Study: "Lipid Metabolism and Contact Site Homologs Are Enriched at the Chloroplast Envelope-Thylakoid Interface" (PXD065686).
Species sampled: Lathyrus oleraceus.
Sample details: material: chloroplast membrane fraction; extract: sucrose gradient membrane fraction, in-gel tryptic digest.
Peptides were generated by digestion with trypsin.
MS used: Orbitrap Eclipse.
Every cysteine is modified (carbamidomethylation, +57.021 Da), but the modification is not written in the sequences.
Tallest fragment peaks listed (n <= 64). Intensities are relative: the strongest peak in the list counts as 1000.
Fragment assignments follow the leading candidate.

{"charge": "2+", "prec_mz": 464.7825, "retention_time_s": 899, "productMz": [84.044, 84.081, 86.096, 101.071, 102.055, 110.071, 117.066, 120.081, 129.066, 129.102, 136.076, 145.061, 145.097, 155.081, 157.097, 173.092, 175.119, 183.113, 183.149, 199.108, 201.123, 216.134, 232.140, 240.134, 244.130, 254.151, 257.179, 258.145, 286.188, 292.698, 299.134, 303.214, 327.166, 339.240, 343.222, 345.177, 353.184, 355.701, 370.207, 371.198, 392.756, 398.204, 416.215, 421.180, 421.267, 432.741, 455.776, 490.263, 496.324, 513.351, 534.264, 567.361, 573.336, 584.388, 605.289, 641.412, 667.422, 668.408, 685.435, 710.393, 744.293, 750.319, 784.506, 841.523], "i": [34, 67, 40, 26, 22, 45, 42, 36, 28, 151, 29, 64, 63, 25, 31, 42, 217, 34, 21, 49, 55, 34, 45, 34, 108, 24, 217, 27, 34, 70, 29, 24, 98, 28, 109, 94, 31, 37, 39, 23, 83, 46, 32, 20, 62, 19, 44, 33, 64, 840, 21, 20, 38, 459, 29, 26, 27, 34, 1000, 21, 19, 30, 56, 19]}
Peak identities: y1 (175.119), y2 (303.214), y4 (513.351), y4++ (257.179), y5 (584.388), y5++ (292.698), y6 (685.435), y6++ (343.222), y7 (784.506), y7++ (392.756), y8 (841.523), y8++ (421.267), b2 (145.061), b3 (244.130), b4 (345.177), b5 (416.215), y2-NH3 (286.188), y4-NH3 (496.324), y5-NH3 (567.361), y6-H2O (667.422), y6-NH3 (668.408), b4-H2O (327.166), b5-H2O (398.204), a2 (117.066), a3 (216.134), prec-H2O++ (455.776), internal-GV-CO (129.102), internal-TA-CO (145.097), internal-TA-H2O (155.081), internal-GV (157.097), internal-TA (173.092), internal-VT-H2O (183.113), internal-VT (201.123), internal-GVT-H2O (240.134), internal-GVT (258.145), internal-PIK (339.240), immonium K-NH3 (84.081), immonium L/I (86.096)
Call: SGVTAPIKR - 99%
Chemical formula: C40H73N13O12
Bonds covered: 7 of 8
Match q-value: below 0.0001
Observed mass: 927.550 Da
Order not shown by the fragments: P6-I7